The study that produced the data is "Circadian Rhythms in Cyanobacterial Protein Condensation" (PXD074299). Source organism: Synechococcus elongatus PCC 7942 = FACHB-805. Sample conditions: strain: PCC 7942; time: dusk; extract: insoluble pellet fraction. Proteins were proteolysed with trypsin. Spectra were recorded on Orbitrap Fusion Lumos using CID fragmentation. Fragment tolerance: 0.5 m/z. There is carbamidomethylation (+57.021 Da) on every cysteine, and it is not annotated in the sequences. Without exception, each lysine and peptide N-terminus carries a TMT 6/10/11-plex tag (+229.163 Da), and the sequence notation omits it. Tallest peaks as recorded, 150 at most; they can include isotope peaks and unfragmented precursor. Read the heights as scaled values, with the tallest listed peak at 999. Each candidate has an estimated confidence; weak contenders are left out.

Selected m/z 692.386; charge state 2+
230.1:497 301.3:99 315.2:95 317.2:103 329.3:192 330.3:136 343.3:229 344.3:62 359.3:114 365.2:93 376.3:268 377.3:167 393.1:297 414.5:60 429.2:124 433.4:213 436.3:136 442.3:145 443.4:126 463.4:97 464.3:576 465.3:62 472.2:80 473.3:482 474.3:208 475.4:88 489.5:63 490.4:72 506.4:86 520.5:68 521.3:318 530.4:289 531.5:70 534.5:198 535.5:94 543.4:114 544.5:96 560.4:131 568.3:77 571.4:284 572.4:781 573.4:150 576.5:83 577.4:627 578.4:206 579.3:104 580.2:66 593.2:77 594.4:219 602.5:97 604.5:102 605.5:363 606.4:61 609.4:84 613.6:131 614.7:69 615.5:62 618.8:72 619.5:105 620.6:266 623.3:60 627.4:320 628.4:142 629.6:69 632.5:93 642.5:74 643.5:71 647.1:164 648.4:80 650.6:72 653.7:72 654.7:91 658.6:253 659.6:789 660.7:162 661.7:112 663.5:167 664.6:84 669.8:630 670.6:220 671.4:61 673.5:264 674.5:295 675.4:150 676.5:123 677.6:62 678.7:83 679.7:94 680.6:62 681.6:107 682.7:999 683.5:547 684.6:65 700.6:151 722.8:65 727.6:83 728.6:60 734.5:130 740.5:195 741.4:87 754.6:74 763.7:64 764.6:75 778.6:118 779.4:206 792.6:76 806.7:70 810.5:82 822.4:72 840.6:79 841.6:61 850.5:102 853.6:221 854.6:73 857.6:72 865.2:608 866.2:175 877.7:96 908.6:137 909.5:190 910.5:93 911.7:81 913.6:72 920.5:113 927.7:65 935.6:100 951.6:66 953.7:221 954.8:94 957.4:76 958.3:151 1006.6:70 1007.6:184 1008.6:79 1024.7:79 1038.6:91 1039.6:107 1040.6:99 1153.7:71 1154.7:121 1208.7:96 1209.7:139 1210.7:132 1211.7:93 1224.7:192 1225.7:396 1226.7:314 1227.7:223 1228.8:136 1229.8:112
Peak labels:
376.3 → y1
433.4 → y2
534.5 → y3
605.5 → y4
734.5 → y5
920.5 → y6
1007.6 → y7
464.3 → b2
779.4 → b4
850.5 → b5
951.6 → b6
632.5 → b3-18
436.3 → a2
822.4 → a5
465.3 → b2 isotope
535.5 → y3 isotope
606.4 → y4 isotope
Putative peptide: FSWEATGK
Estimated confidence: high, 90%
Alternative assignments: none
PTMs: only the fixed ones; Cleavages seen: 7 of 7; Source protein: Probable glycosyltransferase (Synpcc7942_2028, Q31LL1); Protein positions: 336-343; Observed mass: 1382.757 Da; Order not fixed by the main ion series: none